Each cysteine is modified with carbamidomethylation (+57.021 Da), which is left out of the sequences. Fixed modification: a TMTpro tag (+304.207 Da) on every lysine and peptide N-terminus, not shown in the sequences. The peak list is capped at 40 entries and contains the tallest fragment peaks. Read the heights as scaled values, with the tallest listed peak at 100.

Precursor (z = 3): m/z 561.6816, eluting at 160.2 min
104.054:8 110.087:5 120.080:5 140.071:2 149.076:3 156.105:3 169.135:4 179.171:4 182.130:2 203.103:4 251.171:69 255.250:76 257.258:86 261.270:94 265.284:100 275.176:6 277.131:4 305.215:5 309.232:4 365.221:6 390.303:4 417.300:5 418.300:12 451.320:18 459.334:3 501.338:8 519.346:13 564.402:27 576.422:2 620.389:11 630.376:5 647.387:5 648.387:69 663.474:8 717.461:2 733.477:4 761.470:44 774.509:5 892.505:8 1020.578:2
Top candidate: ITELMQVLK
ID confidence: 0.99
Mass error: -4.0 ppm | Cleavages seen: 8 of 8 | Precursor neutral mass: 1682.023 Da | Order not fixed by the main ion series: none
Peak assignments:
- y1, 451.320
- y2, 564.402
- y3, 663.474
- b1, 418.300
- b2, 519.346
- b3, 648.387
- b4, 761.470
- b5, 892.505
- b6, 1020.578
- y4-NH3, 774.509
- b2-H2O, 501.338
- b3-H2O, 630.376
- a1, 390.303
- a3, 620.389
- a4, 733.477
- imm. M, 104.054
- tag ion, 305.215

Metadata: The sample comes from Cricetulus griseus. Sample conditions: run type: fraction series; strain: CHO-K1 GS; material: cells; extract: tryptic peptides, high pH reversed-phase fraction; fraction: fraction 4. The proteins underwent trypsin digestion. Recorded on timsTOF Pro.